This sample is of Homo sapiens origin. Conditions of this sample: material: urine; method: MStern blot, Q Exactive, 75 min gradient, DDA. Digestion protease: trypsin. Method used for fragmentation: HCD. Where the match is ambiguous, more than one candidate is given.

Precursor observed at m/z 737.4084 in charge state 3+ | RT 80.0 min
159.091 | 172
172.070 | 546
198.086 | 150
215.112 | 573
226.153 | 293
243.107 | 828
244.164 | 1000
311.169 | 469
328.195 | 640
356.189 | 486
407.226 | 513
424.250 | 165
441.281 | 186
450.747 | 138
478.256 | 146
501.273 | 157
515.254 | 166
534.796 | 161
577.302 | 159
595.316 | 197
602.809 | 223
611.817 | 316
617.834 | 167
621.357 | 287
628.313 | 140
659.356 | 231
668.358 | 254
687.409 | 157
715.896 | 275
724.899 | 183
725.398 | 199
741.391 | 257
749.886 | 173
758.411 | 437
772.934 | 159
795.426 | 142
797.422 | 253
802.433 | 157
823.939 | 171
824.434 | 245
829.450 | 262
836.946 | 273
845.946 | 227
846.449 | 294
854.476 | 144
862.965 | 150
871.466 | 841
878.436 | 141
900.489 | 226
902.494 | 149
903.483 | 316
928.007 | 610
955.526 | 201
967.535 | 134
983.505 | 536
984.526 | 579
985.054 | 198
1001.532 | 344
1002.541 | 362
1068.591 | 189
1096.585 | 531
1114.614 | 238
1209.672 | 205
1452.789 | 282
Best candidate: GGGALLGDRWILTAAHTIYPK (0.70); else GGGALLGDRWILTAAHTLYPK (0.30)
Peaks accounted for, assuming the first: 244.164 is y2, 407.226 is y3, 621.357 is y5, 758.411 is y6, 829.450 is y7, 900.489 is y8, 450.747 is y8(2+), 1001.532 is y9, 501.273 is y9(2+), 1114.614 is y10, 871.466 is y15(2+), 928.007 is y16(2+), 172.070 is b3, 243.107 is b4, 356.189 is b5, 797.422 is b9, 983.505 is b10, 1096.585 is b11, 1209.672 is b12, 1452.789 is b15, 795.426 is b16(2+), 845.946 is b17(2+), 902.494 is b18(2+), 226.153 is y2-H2O, 741.391 is y6-NH3, 836.946 is b17-H2O(2+), 215.112 is a4, 328.195 is a5, 1068.591 is a11, 515.254 is internal-HTIY, 159.091 is imm. W, 846.449 is b17(2+) 13C, 1002.541 is y9 13C